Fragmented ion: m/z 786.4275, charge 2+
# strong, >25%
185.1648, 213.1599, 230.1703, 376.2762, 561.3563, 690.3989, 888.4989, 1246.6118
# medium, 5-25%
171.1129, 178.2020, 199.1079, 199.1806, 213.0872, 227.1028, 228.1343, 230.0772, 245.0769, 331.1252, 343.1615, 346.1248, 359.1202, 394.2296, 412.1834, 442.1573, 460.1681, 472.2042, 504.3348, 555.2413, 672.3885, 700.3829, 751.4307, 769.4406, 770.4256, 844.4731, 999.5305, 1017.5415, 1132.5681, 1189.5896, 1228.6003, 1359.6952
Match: VLIGGDETPEGQK(tmt), 99%
Mass error: -0.1 ppm | Intensity explained: 87% | Cleavages seen: 10 of 12 | From protein: UDP-glucose 6-dehydrogenase (Ugdh, O70475) | Protein positions: 178-190 | Order not shown by the fragments: V1-L2, T8-P9
Interpreted peaks:
376.2762  y1+
504.3348  y2+
561.3563  y3+
690.3989  y4+
888.4989  y6+
1017.5415  y7+
1132.5681  y8+
1189.5896  y9+
1246.6118  y10+
1359.6952  y11+
213.1599  b2+
672.3885  y4-H2O+
769.4406  y5-H2O+
770.4256  y5-NH3+
999.5305  y7-H2O+
1228.6003  y10-H2O+
185.1648  a2+
171.1129  internal-IG
199.1079  internal-TP
227.1028  internal-PE
228.1343  internal-IGG
230.0772  internal-GGD
245.0769  internal-DE
343.1615  internal-IGGD
346.1248  internal-DET
359.1202  internal-GGDE
412.1834  internal-PEGQ
230.1703  tag ion

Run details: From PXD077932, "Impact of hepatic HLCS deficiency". The sample was obtained from Mus musculus. Sample conditions: run type: fraction series; material: liver; genotype: Hlcs floxed; time: 24 h fasted; tmt mix: eGFP-injected control and iCre-injected Hlcs liver knockout; fraction: 11. Enzyme: trypsin. The instrument in this experiment was Orbitrap Fusion Lumos; ions were fragmented by HCD.